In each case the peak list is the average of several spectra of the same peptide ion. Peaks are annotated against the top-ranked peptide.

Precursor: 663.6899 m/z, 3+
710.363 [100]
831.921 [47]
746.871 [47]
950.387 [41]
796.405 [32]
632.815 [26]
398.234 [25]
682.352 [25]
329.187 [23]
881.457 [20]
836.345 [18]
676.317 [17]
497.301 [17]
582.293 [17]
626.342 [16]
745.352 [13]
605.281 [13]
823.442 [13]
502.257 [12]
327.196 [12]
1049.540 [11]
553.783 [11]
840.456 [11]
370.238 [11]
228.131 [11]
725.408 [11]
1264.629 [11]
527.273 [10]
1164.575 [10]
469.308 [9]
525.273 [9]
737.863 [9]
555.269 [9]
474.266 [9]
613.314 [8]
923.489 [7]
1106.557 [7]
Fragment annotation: 329.187 y3 +PGR, 613.314 y5 +FH, 710.363 y6 +P, 823.442 y7 +I, 1049.540 y9 +PE, 525.273 y9++, 1106.557 y10 +G, 553.783 y10++, 582.293 y11++ +G, 1264.629 y12 +T, 632.815 y12++, 682.352 y13++ +V, 746.871 y14++ +E, 796.405 y15++ +V, 831.921 y16++ +A, 881.457 y17++ +V, 228.131 b3 +AGV, 327.196 b4 +V, 398.234 b5 +A, 497.301 b6 +V, 626.342 b7 +E, 725.408 b8 +V, 737.863 y14-H2O++, 370.238 a5, 469.308 a6
First choice: AGVVAVEVTGGPEIPFHPGR (99%)
Theoretical neutral mass: 1988.0480 Da
Share of listed intensity explained: 76%

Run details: This one is from Zea mays. Fragmentation | CID.